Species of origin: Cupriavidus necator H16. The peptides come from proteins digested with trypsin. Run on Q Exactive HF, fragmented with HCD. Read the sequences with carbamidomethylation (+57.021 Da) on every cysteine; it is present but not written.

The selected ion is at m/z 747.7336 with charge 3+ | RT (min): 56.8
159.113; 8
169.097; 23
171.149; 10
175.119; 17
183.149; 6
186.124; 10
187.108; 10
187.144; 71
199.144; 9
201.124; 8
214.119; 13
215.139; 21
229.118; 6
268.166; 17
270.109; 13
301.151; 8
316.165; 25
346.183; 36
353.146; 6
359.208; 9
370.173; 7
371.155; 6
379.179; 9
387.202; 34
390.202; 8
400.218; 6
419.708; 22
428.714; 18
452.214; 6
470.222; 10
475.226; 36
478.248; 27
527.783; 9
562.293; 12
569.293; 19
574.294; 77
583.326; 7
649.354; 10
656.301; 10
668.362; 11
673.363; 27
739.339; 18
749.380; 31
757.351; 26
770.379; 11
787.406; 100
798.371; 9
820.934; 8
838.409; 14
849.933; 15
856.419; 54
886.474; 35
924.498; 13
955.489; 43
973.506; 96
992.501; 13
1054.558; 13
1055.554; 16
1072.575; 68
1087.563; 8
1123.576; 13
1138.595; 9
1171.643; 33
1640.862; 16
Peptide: TIPAFAPGDTVVVSVNVVEGNR
P(correct): 99%
Not ruled out: none in contention
Chemical formula: C99H161N27O32
Share of listed intensity explained: 73%
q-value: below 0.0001
Taxon: Cupriavidus necator
Residues whose order the peaks leave open: T1-I2, P3-A6, P7-V11, G20-N21
Labelled peaks:
159.113  int VS-CO
169.097  int PA
171.149  int VV-CO
175.119  y1
186.124  int VN-CO
187.108  int VS
187.144  a2
199.144  int VV
201.124  int TV
214.119  int VN
215.139  b2
229.118  int VE
270.109  int PGD
301.151  int SVN
316.165  int PAF
346.183  y3
371.155  int PGDT
387.202  int PAFA
400.218  int VSVN
470.222  int PGDTV
475.226  y4
478.248  y9-H2O++
527.783  y10-H2O++
569.293  int PGDTVV
574.294  y5
583.326  b6-H2O
673.363  y6
770.379  y7-NH3
787.406  y7
820.934  y16++
886.474  y8
955.489  y9-H2O
973.506  y9
1054.558  y10-H2O
1055.554  y10-NH3
1072.575  y10
1171.643  y11
1640.862  y16